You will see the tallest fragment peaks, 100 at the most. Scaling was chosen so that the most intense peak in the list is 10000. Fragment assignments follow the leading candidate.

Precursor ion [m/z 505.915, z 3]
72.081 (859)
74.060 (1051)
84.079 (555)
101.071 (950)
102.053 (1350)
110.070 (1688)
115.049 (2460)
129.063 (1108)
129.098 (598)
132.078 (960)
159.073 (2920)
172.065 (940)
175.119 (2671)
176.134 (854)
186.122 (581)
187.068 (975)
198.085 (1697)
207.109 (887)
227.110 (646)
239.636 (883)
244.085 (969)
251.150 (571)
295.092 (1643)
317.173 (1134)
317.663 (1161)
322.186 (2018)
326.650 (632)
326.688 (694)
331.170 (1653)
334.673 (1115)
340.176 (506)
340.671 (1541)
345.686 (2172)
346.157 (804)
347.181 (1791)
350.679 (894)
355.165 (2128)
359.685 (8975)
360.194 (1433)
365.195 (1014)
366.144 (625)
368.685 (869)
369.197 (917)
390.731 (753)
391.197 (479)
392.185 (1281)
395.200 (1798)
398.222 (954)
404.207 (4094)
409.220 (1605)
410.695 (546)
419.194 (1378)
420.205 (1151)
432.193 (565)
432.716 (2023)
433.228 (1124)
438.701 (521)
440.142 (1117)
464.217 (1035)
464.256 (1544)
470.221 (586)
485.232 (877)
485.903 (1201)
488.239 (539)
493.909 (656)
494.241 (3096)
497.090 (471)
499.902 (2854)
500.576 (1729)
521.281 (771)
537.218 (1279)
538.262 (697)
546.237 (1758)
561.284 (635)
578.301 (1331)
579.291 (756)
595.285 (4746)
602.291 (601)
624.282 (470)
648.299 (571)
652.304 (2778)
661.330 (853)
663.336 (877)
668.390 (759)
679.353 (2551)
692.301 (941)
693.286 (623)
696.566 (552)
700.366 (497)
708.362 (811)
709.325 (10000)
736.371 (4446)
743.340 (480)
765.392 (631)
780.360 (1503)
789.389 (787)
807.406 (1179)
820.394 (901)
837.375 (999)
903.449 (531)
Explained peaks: 175.119 (y1), 322.186 (y2), 409.220 (y3), 538.262 (y4), 595.285 (y5), 652.304 (y6), 326.650 (y6 2+), 709.325 (y7), 355.165 (y7 2+), 780.360 (y8), 837.375 (y9), 419.194 (y9 2+), 251.150 (b2), 365.195 (b3), 464.256 (b4), 521.281 (b5), 578.301 (b6), 679.353 (b7), 340.176 (b7 2+), 736.371 (b8), 368.685 (b8 2+), 807.406 (b9), 404.207 (b9 2+), 432.716 (b10 2+), 692.301 (y7-NH3), 346.157 (y7-H2O 2+), 624.282 (y14-H2O 2+), 347.181 (b3-H2O), 561.284 (b6-NH3), 661.330 (b7-H2O), 331.170 (b7-H2O 2+), 359.685 (b8-H2O 2+), 789.389 (b9-H2O), 395.200 (b9-H2O 2+), 903.449 (b11-H2O), 499.902 (prec-H2O 3+), 115.049 (int. GG), 72.081 (imm(V)), 74.060 (imm(T)), 102.053 (imm(E)), 110.070 (imm(H))
Putative peptide: HLNVGGTGAGGGESFR (confidence 99%)
Modified residues: none | Calculated mass: 1514.7226 Da | Share of listed intensity explained: 58% | Neutral mass: 1514.723 Da

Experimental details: The sample under study is from Morus alba. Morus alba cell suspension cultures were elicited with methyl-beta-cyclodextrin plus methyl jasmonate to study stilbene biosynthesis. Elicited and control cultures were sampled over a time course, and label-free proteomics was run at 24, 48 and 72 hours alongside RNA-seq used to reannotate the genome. Recorded for this sample: material: suspension culture cells; extract: total protein, phenol extraction, tryptic digest. The protease used was trypsin. Run on 6550 iFunnel Q-TOF LC/MS, fragmented with CID.